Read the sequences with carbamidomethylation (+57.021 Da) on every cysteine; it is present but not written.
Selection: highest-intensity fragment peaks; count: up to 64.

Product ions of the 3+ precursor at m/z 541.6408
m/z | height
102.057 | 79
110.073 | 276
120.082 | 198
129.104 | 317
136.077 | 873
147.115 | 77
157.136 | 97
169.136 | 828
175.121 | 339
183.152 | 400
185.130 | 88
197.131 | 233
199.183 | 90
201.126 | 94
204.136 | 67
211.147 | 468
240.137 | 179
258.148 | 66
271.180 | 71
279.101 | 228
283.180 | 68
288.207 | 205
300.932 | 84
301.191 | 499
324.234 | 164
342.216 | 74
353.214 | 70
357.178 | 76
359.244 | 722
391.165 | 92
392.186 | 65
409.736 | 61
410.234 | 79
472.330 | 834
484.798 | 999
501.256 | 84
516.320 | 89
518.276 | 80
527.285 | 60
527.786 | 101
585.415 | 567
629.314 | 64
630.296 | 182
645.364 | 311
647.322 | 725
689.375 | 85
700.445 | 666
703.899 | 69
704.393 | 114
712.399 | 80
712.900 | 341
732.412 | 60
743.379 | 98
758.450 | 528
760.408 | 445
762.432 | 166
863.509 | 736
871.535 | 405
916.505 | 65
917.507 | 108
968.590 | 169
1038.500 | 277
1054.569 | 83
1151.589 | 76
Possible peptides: {"KQFNEIYDLLAIR": "very strong"}
Modified residues: none; Chemical formula: C75H119N19O21; Theoretical neutral mass: 1621.8828 Da; Explained intensity: 51%; Observed mass: 1621.901 Da
Interpreted peaks: 102.057 [imm(E)]; 120.082 [imm(F)]; 136.077 [imm(Y)]; 157.136 [internal LA-CO]; 175.121 [y1]; 185.130 [internal LA]; 240.137 [b2-NH3]; 271.180 [y2-NH3]; 279.101 [internal YD]; 288.207 [y2]; 342.216 [y3-NH3]; 359.244 [y3]; 391.165 [internal FNE]; 392.186 [internal IYD]; 472.330 [y4]; 501.256 [b4-NH3]; 518.276 [b4]; 585.415 [y5]; 629.314 [b5-H2O]; 630.296 [b5-NH3]; 647.322 [b5]; 700.445 [y6]; 732.412 [a6]; 743.379 [b6-NH3]; 760.408 [b6]; 863.509 [y7]; 1038.500 [b8]; 1151.589 [b9]

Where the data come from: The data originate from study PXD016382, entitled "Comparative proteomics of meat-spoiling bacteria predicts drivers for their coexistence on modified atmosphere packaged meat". Sample conditions: material: bacterial cells; medium: meat simulation medium; time: exponential growth phase. Protein cleavage by trypsin. Tandem mass spectra were obtained on Q Exactive HF-X by means of HCD fragmentation.